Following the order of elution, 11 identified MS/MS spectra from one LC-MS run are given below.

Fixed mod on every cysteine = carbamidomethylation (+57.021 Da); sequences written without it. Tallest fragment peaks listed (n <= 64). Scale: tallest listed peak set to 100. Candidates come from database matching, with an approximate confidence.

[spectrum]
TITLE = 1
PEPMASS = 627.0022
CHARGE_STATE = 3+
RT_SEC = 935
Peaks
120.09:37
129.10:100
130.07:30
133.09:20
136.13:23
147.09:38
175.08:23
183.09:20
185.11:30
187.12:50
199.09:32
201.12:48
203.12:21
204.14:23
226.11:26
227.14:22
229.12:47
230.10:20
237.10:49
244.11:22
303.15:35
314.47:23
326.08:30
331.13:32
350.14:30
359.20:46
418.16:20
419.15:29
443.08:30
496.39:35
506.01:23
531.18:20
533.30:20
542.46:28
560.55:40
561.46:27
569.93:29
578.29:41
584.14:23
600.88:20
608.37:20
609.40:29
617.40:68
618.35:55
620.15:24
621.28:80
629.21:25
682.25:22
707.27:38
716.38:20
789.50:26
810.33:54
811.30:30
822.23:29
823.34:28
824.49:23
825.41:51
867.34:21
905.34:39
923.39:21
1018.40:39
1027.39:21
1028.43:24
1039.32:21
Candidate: ETEELRHDKIPLDVGK
P(correct): 99%
Other candidates: none
Neutral mass: 1877.985 Da
Fragment ions: 147.09 is y1 | 204.14 is y2 | 303.15 is y3 | 418.16 is y4 | 531.18 is y5 | 825.41 is y14^2 | 506.01 is b8^2 | 569.93 is b9^2 | 129.10 is y1-H2O | 203.12 is a2 | 584.14 is y15^3 or b5-H2O | 621.28 is parent-H2O^3

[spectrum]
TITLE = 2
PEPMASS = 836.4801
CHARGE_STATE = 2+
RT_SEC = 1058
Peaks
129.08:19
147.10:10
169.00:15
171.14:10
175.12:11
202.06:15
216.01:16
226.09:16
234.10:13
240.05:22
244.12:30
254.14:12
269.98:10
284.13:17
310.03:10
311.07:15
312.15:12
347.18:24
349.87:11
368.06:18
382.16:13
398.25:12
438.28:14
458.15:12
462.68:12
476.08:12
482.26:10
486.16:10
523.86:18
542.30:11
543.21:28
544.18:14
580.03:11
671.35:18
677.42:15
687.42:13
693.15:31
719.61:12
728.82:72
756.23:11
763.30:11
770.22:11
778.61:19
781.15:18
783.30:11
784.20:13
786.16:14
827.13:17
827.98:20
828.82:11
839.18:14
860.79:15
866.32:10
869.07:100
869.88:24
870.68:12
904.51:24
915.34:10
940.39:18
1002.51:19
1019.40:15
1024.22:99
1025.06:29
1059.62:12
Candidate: SQPIVQHVQLVAQPK
P(correct): 90%
Other candidates: none
Neutral mass: 1670.946 Da
Fragment ions: 147.10 is y1 | 244.12 is y2 | 542.30 is y5 | 783.30 is y7 | 728.82 is y13^2 | 216.01 is b2 | 129.08 is y1-H2O | 226.09 is y2-H2O | 398.25 is a4

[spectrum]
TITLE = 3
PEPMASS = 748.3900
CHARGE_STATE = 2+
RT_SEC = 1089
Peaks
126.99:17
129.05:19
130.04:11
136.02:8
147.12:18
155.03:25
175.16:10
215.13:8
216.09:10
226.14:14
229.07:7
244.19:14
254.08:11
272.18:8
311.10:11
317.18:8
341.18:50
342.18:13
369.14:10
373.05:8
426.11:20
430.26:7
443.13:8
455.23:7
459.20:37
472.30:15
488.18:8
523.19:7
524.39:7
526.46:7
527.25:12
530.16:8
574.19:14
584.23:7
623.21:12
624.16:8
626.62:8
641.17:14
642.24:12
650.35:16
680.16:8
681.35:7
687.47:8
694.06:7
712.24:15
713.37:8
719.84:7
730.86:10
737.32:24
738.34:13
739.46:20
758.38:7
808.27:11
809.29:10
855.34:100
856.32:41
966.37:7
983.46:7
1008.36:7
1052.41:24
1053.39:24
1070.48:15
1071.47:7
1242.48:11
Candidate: ITNNPFAGGPGGAPPK at M+1
P(correct): 90%
Other candidates: none
Neutral mass: 1494.765 Da (M+1 peak)
Fragment ions: 147.12 is y1 | 244.19 is y2 | 341.18 is y3 | 623.21 is y7 | 680.16 is y8 | 737.32 is y9 | 369.14 is y9^2 | 808.27 is y10 | 1052.41 is y12 | 215.13 is b2 | 443.13 is b4 | 687.47 is b6 | 758.38 is b7 | 129.05 is y1-H2O | 226.14 is y2-H2O | 311.10 is b3-H2O | 426.11 is b4-NH3 | 523.19 is b5-NH3 | 855.34 is b9-NH3 | 1008.36 is b11-H2O | 738.34 is y9 M+1 | 856.32 is b9-NH3 M+1

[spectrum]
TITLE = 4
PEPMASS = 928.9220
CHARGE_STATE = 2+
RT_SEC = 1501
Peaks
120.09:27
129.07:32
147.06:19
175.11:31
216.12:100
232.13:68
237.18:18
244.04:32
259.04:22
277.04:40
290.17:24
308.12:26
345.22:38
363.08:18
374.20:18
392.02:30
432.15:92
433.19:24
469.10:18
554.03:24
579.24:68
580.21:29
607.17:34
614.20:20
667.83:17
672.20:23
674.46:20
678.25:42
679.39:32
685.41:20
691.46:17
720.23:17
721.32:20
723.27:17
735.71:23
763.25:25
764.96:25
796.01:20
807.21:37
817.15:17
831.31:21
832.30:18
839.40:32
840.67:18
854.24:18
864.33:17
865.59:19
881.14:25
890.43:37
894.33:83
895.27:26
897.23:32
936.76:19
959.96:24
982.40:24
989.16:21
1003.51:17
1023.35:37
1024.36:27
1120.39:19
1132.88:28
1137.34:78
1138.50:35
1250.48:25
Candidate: SQM[+15.9949]EDLNESEVFSLGR
P(correct): 99%
Other candidates: none
Neutral mass: 1855.829 Da
Fragment ions: 175.11 is y1 | 232.13 is y2 | 345.22 is y3 | 432.15 is y4 | 579.24 is y5 | 678.25 is y6 | 807.21 is y7 | 894.33 is y8 | 1023.35 is y9 | 1137.34 is y10 | 1250.48 is y11 | 216.12 is b2 | 363.08 is b3 | 607.17 is b5 | 720.23 is b6 | 1120.39 is y10-NH3 | 817.15 is b7-NH3 | 120.09 is imm F | 433.19 is y4 M+1 | 580.21 is y5 M+1 | 895.27 is y8 M+1 | 1024.36 is y9 M+1 | 1138.50 is y10 M+1

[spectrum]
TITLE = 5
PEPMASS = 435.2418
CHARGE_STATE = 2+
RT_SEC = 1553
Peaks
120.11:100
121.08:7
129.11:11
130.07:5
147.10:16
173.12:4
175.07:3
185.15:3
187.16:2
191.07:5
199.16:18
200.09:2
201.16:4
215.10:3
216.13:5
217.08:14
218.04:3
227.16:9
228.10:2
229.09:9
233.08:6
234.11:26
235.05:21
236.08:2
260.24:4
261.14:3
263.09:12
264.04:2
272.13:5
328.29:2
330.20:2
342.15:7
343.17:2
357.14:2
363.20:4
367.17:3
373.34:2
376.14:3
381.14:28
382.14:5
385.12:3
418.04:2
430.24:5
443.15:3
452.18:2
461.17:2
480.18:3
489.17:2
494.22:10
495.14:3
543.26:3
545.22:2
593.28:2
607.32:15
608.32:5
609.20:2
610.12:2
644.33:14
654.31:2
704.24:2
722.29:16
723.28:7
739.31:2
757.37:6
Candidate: FDLIFSK
P(correct): 99%
Other candidates: none
Neutral mass: 868.469 Da
Fragment ions: 147.10 is y1 | 234.11 is y2 | 381.14 is y3 | 494.22 is y4 | 607.32 is y5 | 722.29 is y6 | 263.09 is b2 | 376.14 is b3 | 489.17 is b4 | 129.11 is y1-H2O | 216.13 is y2-H2O | 217.08 is y2-NH3 | 363.20 is y3-H2O | 382.14 is y3 M+1 | 495.14 is y4 M+1

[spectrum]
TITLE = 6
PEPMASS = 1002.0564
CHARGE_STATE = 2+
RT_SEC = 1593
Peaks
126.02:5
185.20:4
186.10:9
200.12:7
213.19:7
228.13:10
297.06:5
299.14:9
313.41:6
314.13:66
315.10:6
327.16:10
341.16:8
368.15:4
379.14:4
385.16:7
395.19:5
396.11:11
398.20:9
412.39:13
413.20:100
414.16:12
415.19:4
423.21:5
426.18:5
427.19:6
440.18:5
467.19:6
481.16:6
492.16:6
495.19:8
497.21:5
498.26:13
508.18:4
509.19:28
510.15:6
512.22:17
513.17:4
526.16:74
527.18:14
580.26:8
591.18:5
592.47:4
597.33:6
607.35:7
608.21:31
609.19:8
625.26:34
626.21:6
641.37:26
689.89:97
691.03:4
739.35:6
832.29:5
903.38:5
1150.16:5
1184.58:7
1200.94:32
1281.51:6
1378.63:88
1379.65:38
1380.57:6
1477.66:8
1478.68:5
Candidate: NAQVIVPPPAIAGSLAQNSR
P(correct): 99%
Other candidates: none
Neutral mass: 2002.098 Da
Fragment ions: 832.29 is y8 | 903.38 is y9 | 1184.58 is y12 | 1281.51 is y13 | 641.37 is y13^2 | 1378.63 is y14 | 689.89 is y14^2 | 1477.66 is y15 | 739.35 is y15^2 | 186.10 is b2 | 314.13 is b3 | 413.20 is b4 | 526.16 is b5 | 625.26 is b6 | 297.06 is b3-NH3 | 395.19 is b4-H2O | 396.11 is b4-NH3 | 508.18 is b5-H2O | 509.19 is b5-NH3 | 607.35 is b6-H2O | 608.21 is b6-NH3 | 385.16 is a4 | 498.26 is a5 | 597.33 is a6 | 414.16 is b4 M+1 | 510.15 is b5-NH3 M+1 | 527.18 is b5 M+1 | 609.19 is b6-NH3 M+1 | 626.21 is b6 M+1 | 1379.65 is y14 M+1 | 1478.68 is y15 M+1

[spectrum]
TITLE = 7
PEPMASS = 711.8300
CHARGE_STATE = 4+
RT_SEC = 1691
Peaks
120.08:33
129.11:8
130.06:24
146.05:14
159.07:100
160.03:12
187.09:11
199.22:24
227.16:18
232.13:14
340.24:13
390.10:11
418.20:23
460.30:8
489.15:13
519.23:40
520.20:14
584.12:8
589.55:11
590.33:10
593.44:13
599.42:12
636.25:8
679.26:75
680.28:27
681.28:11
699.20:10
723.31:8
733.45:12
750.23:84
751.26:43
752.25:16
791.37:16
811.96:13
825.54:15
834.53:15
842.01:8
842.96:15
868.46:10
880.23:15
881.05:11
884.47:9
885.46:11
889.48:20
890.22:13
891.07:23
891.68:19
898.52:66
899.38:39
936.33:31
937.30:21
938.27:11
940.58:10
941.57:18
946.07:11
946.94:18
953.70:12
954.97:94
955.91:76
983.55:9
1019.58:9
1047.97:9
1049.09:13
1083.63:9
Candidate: [+42.0106]-MFSVLHKEENAHDSQLWACTWGR
P(correct): 99%
Other candidates: none
Neutral mass: 2843.291 Da
Fragment ions: 232.13 is y2 | 418.20 is y3 | 519.23 is y4 | 679.26 is y5 | 340.24 is y5^2 | 750.23 is y6 | 936.33 is y7 | 885.46 is b7 | 733.45 is b12^2 | 834.53 is b14^2 | 898.52 is b15^2 | 954.97 is b16^2 | 1047.97 is b17^2 | 1083.63 is b18^2 | 390.10 is b3-H2O | 489.15 is b4-H2O | 889.48 is b15-H2O^2 | 946.07 is b16-H2O^2 | 146.05 is a1 | 891.07 is y22^3 or b22^3 | 120.08 is imm F | 159.07 is imm W | 520.20 is y4 M+1 | 680.28 is y5 M+1 | 751.26 is y6 M+1 | 937.30 is y7 M+1

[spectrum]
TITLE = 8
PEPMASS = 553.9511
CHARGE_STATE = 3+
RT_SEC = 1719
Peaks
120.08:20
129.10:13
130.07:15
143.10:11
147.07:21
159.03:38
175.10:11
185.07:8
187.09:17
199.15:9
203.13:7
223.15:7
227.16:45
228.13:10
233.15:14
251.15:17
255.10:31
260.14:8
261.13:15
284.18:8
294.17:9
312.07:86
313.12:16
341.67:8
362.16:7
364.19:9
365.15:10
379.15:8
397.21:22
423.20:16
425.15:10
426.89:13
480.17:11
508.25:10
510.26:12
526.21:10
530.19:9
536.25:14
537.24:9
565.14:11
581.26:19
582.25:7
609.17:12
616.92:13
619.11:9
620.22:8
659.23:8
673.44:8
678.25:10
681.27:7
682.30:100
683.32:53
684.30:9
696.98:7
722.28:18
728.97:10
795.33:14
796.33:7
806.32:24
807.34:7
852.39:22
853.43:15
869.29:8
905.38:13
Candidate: DAQLHIIM[+15.9949]IEDAFK
P(correct): 98%
Other candidates: none
Neutral mass: 1658.831 Da
Fragment ions: 147.07 is y1 | 294.17 is y2 | 365.15 is y3 | 480.17 is y4 | 609.17 is y5 | 722.28 is y6 | 869.29 is y7 | 616.92 is y10^2 | 673.44 is y11^2 | 187.09 is b2 | 565.14 is b5 | 678.25 is b6 | 526.21 is b9^2 | 129.10 is y1-H2O | 130.07 is y1-NH3 | 159.03 is a2 | 120.08 is imm F

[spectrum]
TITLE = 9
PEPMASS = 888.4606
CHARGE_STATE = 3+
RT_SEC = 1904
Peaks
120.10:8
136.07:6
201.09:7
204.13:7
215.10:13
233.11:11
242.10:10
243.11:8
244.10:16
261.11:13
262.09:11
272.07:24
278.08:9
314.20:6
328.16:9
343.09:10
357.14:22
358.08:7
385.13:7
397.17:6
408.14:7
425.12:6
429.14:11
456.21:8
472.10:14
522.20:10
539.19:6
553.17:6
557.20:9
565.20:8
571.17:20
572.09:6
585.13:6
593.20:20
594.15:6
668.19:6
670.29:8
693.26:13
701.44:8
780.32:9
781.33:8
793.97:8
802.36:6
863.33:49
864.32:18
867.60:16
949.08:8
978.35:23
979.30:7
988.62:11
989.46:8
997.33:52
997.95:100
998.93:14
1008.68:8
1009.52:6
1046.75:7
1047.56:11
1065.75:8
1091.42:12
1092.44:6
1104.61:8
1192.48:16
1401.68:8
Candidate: VDIQDVPYFNAPIFLENKEQVGK
P(correct): 99%
Other candidates: none
Neutral mass: 2662.360 Da
Fragment ions: 204.13 is y2 | 802.36 is y7 | 1401.68 is y12 | 701.44 is y12^2 | 793.97 is y14^2 | 867.60 is y15^2 | 949.08 is y16^2 | 997.95 is y17^2 | 1104.61 is y19^2 | 215.10 is b2 | 328.16 is b3 | 456.21 is b4 | 571.17 is b5 | 670.29 is b6 | 553.17 is b5-H2O | 988.62 is b17^2 or y17-H2O^2 | 120.10 is imm F | 136.07 is imm Y | 572.09 is b5 M+1

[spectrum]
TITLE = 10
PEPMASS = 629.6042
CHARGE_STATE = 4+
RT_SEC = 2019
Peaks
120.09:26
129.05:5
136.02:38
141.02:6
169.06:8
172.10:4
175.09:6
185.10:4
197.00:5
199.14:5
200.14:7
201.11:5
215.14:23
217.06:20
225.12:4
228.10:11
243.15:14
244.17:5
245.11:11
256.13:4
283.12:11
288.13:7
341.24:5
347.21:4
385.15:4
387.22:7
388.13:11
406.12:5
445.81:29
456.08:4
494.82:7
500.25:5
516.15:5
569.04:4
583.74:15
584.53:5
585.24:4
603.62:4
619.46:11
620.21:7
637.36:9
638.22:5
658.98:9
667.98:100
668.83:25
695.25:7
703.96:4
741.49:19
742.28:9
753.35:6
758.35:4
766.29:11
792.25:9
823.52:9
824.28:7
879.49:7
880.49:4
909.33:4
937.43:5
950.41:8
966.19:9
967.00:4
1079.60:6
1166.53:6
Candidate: MLLNILEAEHTDVVIAGLHVLSK
P(correct): 90%
Other candidates: none
Neutral mass: 2514.388 Da
Fragment ions: 347.21 is y3 | 753.35 is y7 | 937.43 is y9 | 909.33 is y17^2 | 966.19 is y18^2 | 1079.60 is y20^2 | 245.11 is b2 | 585.24 is b5 | 129.05 is y1-H2O | 217.06 is a2 or y2-NH3

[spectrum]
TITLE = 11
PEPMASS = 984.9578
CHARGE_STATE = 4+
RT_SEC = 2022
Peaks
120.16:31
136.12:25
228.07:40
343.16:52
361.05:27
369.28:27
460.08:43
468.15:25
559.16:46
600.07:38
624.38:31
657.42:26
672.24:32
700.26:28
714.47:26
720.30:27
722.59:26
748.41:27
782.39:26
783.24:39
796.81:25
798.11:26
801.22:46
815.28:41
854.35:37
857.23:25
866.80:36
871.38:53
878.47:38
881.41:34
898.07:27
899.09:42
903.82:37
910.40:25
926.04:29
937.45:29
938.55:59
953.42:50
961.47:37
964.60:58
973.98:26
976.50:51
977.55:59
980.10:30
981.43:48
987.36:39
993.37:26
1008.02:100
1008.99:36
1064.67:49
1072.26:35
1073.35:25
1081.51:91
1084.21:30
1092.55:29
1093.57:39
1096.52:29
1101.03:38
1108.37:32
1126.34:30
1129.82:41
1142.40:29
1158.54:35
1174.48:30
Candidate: KEEDDLRGLEELYYGISDGTDEYHEIFPYSTPR
P(correct): 90%
Other candidates: none
Neutral mass: 3935.802 Da
Fragment ions: 460.08 is y4 | 720.30 is y6 | 361.05 is y6^2 | 672.24 is y17^3 | 1174.48 is y20^2 | 783.24 is y20^3 | 961.47 is y24^3 | 714.47 is b12^2 | 1142.40 is b20^2 | 898.07 is b23^3 | 369.28 is b3-H2O | 120.16 is imm F | 136.12 is imm Y

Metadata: The study's record names Drosophila melanogaster and Homo sapiens. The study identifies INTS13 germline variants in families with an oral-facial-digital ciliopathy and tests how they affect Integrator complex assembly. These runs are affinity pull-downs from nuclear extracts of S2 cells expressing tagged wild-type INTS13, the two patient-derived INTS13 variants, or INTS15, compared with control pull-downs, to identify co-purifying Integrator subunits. Protease: trypsin. Instrument of acquisition: Orbitrap Fusion. Fragment masses are of low resolution, good to about 0.5 m/z.